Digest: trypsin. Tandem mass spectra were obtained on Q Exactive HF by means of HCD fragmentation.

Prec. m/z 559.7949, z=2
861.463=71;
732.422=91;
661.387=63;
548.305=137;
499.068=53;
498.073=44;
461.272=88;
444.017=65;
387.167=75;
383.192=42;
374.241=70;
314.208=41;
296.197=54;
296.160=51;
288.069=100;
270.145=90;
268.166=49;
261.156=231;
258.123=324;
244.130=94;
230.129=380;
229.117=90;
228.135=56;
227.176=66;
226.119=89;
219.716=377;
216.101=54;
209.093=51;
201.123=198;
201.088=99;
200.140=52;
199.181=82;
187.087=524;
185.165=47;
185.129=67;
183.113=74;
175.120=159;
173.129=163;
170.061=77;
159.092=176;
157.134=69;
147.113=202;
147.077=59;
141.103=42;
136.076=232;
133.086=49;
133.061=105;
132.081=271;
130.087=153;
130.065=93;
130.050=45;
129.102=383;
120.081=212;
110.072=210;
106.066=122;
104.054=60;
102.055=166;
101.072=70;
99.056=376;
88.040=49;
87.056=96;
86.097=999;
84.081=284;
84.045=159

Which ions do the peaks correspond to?
147.113 y1 +K; 261.156 y2 +N; 374.241 y3 +L; 461.272 y4 +S; 548.305 y5 +S; 661.387 y6 +I; 732.422 y7 +A; 861.463 y8 +E; 258.123 b2 +AW; 387.167 b3 +E; 129.102 y1-H2O; 130.087 y1-NH3; 244.130 y2-NH3; 230.129 a2; 84.045 imm(E-H2O); 84.081 imm(K-NH3); 86.097 imm(L/I); 87.056 imm(N); 102.055 imm(E); 159.092 imm(W)

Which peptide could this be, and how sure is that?
AWEAISSLNK 0.99

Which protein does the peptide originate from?
Chaperone protein ClpB1 (PF3D7_0816600, Q8IB03), residues 160 to 169.

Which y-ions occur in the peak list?
y1, y2, y3, y4, y5, y6, y7 and y8.